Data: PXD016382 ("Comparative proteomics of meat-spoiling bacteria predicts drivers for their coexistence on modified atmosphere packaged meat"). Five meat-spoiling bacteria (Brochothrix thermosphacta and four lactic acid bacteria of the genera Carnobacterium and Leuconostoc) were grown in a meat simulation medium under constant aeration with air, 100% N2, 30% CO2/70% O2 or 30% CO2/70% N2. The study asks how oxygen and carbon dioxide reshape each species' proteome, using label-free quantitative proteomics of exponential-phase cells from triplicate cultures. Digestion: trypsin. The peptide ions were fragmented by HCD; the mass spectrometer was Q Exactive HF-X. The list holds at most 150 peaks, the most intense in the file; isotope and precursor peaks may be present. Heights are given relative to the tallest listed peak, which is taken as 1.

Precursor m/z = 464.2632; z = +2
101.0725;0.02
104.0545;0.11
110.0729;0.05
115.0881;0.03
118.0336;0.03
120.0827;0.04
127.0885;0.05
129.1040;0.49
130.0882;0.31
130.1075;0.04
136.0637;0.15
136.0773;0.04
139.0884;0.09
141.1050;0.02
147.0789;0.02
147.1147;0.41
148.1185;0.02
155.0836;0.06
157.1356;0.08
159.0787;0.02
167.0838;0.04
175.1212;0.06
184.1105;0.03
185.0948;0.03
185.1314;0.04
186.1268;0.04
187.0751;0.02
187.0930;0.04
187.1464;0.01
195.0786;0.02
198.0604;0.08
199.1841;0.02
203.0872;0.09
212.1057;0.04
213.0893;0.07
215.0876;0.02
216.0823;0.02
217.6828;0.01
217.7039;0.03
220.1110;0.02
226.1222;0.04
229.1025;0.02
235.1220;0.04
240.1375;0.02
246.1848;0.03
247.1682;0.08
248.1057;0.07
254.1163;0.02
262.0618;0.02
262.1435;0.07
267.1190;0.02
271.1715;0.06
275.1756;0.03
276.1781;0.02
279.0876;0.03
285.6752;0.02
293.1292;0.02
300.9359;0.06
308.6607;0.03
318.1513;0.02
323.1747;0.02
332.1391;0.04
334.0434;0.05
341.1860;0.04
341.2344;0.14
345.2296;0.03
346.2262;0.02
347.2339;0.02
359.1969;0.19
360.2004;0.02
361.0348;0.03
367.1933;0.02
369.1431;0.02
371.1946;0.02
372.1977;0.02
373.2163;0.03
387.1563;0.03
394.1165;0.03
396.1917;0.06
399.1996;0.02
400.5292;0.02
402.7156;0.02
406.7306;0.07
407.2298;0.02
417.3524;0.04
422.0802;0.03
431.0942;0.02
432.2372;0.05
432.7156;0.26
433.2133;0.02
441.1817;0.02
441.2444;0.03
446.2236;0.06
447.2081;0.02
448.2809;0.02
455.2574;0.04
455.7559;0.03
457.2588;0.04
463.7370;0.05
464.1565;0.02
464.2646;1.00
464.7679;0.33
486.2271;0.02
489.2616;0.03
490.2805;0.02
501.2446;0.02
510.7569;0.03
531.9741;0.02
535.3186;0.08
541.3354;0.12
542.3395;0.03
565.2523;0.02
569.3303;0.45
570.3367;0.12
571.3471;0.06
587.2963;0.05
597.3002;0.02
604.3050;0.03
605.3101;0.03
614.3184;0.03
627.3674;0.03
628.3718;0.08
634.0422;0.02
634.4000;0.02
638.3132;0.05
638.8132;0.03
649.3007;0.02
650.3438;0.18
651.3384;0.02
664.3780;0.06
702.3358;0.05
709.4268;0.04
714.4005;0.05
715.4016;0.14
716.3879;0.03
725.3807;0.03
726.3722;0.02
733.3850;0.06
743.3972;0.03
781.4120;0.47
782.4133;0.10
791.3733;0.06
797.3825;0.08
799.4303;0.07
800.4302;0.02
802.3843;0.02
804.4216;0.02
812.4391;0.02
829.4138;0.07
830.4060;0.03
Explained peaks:
  147.1147 y1 +K
  262.1435 y2 +D
  359.1969 y3 +P
  587.2963 y5 +PM
  743.3972 y6 +R
  185.1314 b2 +AL
  341.2344 b3 +R
  569.3303 b5 +PM
  781.4120 b7 +PD
  129.1040 y1-H2O
  130.0882 y1-NH3
  341.1860 y3-H2O
  725.3807 y6-H2O
  726.3722 y6-NH3
  157.1356 a2
  541.3354 a5
  455.2574 prec-H2O 2+
  464.2646 prec 2+
  104.0545 imm. M
  130.1075 y1-H2O M+1
  148.1185 y1 M+1
  360.2004 y3 M+1
  455.7559 prec-H2O 2+ M+1
  464.7679 prec 2+ M+1
  542.3395 a5 M+1
  570.3367 b5 M+1
  782.4133 b7 M+1
Proposed sequence: ALRPMPDK [secure, 98%]
Chemical formula: C40H70N12O11S
Monoisotopic mass: 926.5008 Da
Error: +11.9 ppm
Explained intensity: 50%
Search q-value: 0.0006
Apparently also in the isolation window: MM[+15.9949]DSTTVK, 2+, precursor 464.72. Ions: y2 246.1848, b2 279.0876, y3 347.2339, b3 394.1165, y4 448.2809, y5 535.3186, y6 650.3438, y7 797.3825